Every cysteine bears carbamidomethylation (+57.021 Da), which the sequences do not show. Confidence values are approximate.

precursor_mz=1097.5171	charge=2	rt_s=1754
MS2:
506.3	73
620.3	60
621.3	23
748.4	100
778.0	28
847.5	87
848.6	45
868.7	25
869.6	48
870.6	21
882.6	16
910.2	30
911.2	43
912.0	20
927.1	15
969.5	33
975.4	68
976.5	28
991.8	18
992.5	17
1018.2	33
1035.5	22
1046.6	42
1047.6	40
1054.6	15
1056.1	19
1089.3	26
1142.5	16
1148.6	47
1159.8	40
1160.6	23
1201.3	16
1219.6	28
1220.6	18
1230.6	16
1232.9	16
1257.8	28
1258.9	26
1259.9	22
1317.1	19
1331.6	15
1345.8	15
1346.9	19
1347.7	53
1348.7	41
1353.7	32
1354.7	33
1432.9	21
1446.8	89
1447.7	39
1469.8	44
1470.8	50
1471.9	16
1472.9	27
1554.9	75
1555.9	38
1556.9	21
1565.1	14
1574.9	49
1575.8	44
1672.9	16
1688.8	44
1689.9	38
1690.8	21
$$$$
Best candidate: IVEECMSGELAQVQNPYAR
Match confidence: secure
Formula: C92H148N26O32S2
Intensity explained: 54%
Protein: ABC transporter ATP-binding protein (B2M23_19505, A0AAC9QXV9)
Residues: 226-244
Observed mass: 2193.020 Da
Marked peaks: 506.3: y4+, 620.3: y5+, 748.4: y6+, 847.5: y7+, 975.4: y8+, 1046.6: y9+, 1159.8: y10+, 1345.8: y12+, 1432.9: y13+, 927.1: y16++, 991.8: y17++, 1035.5: b9+, 1148.6: b10+, 1219.6: b11+, 1347.7: b12+, 1446.8: b13+, 1574.9: b14+, 1688.8: b15+, 621.3: y5+ 13C, 848.6: y7+ 13C, 976.5: y8+ 13C, 1160.6: y10+ 13C, 1220.6: b11+ 13C, 1348.7: b12+ 13C, 1447.7: b13+ 13C, 1575.8: b14+ 13C, 1689.9: b15+ 13C

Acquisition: The sample was sourced from Eubacterium limosum. The sample: strain: ATCC 8486; material: cells; medium: defined medium with 50 mM proline betaine; treatment: growth substrate proline betaine. The sample was digested using trypsin. MS instrument: Orbitrap Fusion. Fragments were measured at unit resolution, so match them within 0.5 m/z.